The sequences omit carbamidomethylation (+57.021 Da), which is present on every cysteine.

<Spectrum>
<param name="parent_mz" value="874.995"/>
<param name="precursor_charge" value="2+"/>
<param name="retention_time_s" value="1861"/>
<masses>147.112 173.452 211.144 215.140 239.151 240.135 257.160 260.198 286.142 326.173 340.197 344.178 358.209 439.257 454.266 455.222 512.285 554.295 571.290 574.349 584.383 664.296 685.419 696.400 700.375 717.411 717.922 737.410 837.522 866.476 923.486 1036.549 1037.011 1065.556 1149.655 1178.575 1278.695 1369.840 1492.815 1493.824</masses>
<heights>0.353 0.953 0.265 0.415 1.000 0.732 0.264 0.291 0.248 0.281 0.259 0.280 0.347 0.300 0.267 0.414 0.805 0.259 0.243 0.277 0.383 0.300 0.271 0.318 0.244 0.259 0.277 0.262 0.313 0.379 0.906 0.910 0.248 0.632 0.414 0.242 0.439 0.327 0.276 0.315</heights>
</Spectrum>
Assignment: QKTIEIIGEYSNILK
How sure: almost certain, 99%
Elemental formula: C79H133N19O25 | Cleavages seen: 11 of 14 | Measured neutral mass: 1747.975 Da
Matched peaks:
y1	147.112
TI internal	215.140
b2-H2O	239.151
b2-NH3	240.135
b2	257.160
y2	260.198
b3-H2O	340.197
b3	358.209
b4-NH3	454.266
y5	574.349
y12++	696.400
y6	737.410
y7	866.476
y8	923.486
y9	1036.549
y10	1149.655
y11	1278.695
y13	1492.815
y13 M+1	1493.824

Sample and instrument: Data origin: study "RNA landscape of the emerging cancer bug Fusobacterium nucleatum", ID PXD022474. The sample material stems from Fusobacterium nucleatum subsp. nucleatum ATCC 23726. Sample details: strain: ATCC 23726. The protease used was trypsin. Tandem mass spectra were obtained on Orbitrap Fusion by means of HCD fragmentation.